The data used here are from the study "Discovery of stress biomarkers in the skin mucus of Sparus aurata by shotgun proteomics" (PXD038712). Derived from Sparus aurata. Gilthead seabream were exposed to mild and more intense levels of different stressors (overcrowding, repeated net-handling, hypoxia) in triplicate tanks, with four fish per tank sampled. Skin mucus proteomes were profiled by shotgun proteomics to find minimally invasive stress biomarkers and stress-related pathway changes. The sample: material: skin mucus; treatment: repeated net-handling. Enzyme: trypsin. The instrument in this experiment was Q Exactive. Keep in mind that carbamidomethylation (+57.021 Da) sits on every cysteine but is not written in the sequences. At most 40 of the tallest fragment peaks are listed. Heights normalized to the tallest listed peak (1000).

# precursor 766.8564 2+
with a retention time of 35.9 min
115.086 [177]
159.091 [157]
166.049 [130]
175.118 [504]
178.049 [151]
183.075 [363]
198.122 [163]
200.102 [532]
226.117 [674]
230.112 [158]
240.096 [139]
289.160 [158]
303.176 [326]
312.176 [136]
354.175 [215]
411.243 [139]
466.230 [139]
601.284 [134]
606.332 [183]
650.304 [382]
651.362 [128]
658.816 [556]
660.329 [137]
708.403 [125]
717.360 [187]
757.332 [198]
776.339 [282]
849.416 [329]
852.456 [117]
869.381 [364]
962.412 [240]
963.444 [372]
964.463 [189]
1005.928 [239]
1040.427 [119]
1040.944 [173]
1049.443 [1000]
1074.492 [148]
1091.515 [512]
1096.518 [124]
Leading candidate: TDPQQNGGEAFVNR (prob. 90%)
Modifications: none
Formula: C63H97N21O24
Monoisotopic mass: 1531.7015 Da
Precursor error: -2.1 ppm
Bond coverage: 6 of 13
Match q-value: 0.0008
Protein match: Adenosylhomocysteinase like 2 (AHCYL2, A0A671W028)
Taxon: Sparus aurata
Neutral mass: 1531.698 Da
Order not shown by the fragments: T1-D2, P3-Q4, Q5-N6, G7-E9, A10-V12
Fragment matches:
ion	m/z
y12++	658.816
y10+	1091.515
y1+	175.118
y12-NH3++	650.304
y8+	849.416
int PQQ	354.175
y6-H2O+	717.360
y5+	606.332
y2+	289.160
y10-NH3+	1074.492
y11-H2O++	601.284